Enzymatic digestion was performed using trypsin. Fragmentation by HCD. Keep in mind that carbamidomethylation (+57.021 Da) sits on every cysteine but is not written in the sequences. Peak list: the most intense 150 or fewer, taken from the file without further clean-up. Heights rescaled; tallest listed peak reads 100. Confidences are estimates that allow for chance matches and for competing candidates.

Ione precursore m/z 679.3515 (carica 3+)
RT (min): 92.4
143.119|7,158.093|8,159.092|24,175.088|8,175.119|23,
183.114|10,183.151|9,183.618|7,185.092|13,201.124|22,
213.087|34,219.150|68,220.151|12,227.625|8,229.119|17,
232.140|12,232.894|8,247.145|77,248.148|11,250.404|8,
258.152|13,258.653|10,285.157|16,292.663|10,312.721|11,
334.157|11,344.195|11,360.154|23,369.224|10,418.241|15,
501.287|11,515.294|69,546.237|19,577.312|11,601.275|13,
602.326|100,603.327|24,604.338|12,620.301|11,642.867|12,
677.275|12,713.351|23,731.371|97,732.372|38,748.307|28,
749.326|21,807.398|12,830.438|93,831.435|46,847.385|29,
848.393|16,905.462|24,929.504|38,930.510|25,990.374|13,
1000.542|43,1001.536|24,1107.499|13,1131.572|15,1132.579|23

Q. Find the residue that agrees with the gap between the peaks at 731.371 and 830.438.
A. The residue matching the gap of 99.067 is valine (V), residue mass 99.068.

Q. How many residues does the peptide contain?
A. Peptide length = 18 residues.

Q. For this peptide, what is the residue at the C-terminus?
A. That is arginine (R).

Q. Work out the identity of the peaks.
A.
- 158.093: y1-NH3
- 159.092: imm W
- 175.119: y1
- 185.092: SP internal
- 201.124: VE-CO internal
- 213.087: PD internal
- 219.150: a2
- 220.151: a2 isotope
- 229.119: VE internal
- 232.140: y2
- 247.145: b2
- 248.148: b2 isotope
- 258.152: y5^2
- 292.663: y6-H2O^2
- 334.157: FW internal
- 360.154: PDF internal
- 418.241: y4
- 515.294: y5
- 546.237: PDFW internal
- 602.326: y6
- 603.327: y6 isotope
- 677.275: PDFWM internal
- 713.351: y7-H2O
- 731.371: y7
- 732.372: y7 isotope
- 830.438: y8
- 831.435: y8 isotope
- 905.462: b7
- 929.504: y9
- 930.510: y9 isotope
- 1000.542: y10
- 1131.572: y11

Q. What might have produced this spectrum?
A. {"VFLPDFWMAVVESPSVGR": "99%"}

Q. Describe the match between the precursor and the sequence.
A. Calc. m/z 679.3485, error +4.4 ppm.

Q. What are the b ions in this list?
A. b2 and b7.

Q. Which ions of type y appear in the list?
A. y1, y2, y4, y5, y6, y7, y8, y9, y10 and y11.